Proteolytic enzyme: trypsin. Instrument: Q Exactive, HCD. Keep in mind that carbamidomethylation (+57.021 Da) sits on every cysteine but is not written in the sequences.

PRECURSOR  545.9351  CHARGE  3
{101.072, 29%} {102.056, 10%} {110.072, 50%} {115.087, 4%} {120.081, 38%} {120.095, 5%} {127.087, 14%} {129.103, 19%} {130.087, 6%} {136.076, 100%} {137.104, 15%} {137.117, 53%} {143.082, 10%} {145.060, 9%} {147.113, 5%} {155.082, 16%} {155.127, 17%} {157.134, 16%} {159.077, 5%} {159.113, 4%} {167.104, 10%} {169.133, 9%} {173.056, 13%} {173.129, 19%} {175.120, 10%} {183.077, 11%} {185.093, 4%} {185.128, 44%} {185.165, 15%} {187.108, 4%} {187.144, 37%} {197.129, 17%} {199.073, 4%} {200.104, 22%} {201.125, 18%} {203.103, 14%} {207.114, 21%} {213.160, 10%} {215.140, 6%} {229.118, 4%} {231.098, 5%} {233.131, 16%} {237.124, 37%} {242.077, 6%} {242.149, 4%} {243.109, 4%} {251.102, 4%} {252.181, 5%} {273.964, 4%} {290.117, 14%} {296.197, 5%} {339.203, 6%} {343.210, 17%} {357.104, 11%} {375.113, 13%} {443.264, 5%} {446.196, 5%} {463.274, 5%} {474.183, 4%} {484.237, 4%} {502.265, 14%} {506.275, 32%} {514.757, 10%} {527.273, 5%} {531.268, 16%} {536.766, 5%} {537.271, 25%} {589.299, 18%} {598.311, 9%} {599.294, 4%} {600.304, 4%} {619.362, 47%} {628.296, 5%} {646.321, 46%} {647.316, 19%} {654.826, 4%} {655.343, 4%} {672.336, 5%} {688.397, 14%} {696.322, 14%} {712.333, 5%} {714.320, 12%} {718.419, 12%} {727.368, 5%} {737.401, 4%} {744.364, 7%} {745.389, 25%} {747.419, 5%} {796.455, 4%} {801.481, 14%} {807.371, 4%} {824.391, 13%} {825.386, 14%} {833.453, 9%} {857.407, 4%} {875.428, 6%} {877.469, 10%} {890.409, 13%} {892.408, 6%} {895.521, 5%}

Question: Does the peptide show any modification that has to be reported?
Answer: Yes. The peptide carries the following: a heavy SILAC label on K3, oxidation on M7 and a heavy SILAC label on R14.

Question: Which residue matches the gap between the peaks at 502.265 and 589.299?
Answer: The interval measures 87.034 and matches serine (S), residue mass 87.032.

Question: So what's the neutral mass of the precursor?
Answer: Taking the proton mass 1.00728 off the m/z and then multiplying by 3 gives 1634.783 Da.

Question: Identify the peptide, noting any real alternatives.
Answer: IDK[Label:13C(6)15N(2)]TDYM[Oxidation]VGSYGPR[Label:13C(6)15N(4)]
Reliability: 0.99
Could also be: none close

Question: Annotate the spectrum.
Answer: y1 at 185.13 | y3 at 339.20 | y4 at 502.27 | y5 at 589.30 | y6 at 646.32 | y7 at 745.39 | b2 at 229.12 | b6 at 744.36 | y7-H2O at 727.37 | a2 at 201.13 | immonium Y at 136.08

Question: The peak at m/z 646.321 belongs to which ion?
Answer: m/z: 646.321 | Ion: y6 | Description: the last 6 residues (GSYGPR), charge 1+

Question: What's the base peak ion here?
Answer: m/z 136.076: immonium Y, the immonium ion of tyrosine.